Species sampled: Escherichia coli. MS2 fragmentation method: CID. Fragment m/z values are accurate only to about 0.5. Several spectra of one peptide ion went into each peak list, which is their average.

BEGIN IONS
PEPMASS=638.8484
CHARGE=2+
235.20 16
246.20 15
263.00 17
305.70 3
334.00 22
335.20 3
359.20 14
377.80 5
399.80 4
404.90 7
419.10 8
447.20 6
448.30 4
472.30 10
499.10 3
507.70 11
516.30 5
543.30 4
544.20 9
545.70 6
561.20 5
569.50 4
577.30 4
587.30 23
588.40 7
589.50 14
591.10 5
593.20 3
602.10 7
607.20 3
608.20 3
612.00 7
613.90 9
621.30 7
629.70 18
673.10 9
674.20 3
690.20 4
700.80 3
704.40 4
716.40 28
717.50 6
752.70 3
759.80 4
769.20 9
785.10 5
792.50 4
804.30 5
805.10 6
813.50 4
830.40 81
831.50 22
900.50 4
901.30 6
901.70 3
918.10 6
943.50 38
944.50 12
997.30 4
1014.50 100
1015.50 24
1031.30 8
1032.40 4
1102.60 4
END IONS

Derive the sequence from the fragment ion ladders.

Precursor at m/z 638.8484 and 2+, hence neutral mass 1275.682 Da.

y series, C-terminal residue first, counted from water plus a proton (19.018):
y2 246.20: +227.18 = possibly A + R, or K/Q + V, or L/I + N
y3 359.20: +113.00 = L/I
y4 472.30: +113.10 = L/I
y5 587.30: +115.00 = D
y6 716.40: +129.10 = E
y7 830.40: +114.00 = N
y8 943.50: +113.10 = L/I
y9 1014.50: +71.00 = A
Taking the last y ion from MH+ leaves 262.19 = possibly D + F, or D + M(+15.99), or M + M, or V + Y

Reading from the N-terminal end, the b series starts at a proton (1.007):
b2 263.00: +261.99 = possibly D + F, or D + M(+15.99), or M + M, or V + Y
b3 334.00: +71.00 = A
b4 447.20: +113.20 = L/I
b5 561.20: +114.00 = N
b6 690.20: +129.00 = E
b? 1102.60: +412.40 = an unresolved gap
From: last b ion; to: whole peptide (MH+ - H2O); difference: 156.08 = R

Across the two ladders, b 1102.60 to the complement of y 246.20: 71.10 = A

Partial sequence: (261.99 Da)ALNEDLLAR. Read L as L or I.

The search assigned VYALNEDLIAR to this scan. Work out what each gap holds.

261.99 = VY (calculated 262.132)
The peptide's calculated mass is 1275.682 Da.

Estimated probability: 99%
Fragment annotation: 1014.50 (y9) | 830.40 (y7) | 943.50 (y8) | 716.40 (y6) | 1015.50 (y9 isotope) | 587.30 (y5) | 831.50 (y7 isotope) | 334.00 (b3) | 629.70 (precursor-H2O^2) | 263.00 (b2) | 235.20 (a2) | 246.20 (y2) | 359.20 (y3) | 589.50 (y10^2) | 944.50 (y8 isotope) | 507.70 (y9^2) | 472.30 (y4) | 544.20 (b5-NH3) | 588.40 (y5 isotope) | 447.20 (b4) | 717.50 (y6 isotope) | 901.30 (b8-NH3) | 561.20 (b5) | 543.30 (b5-H2O) | 690.20 (b6) | 1102.60 (b10) | 900.50 (b8-H2O)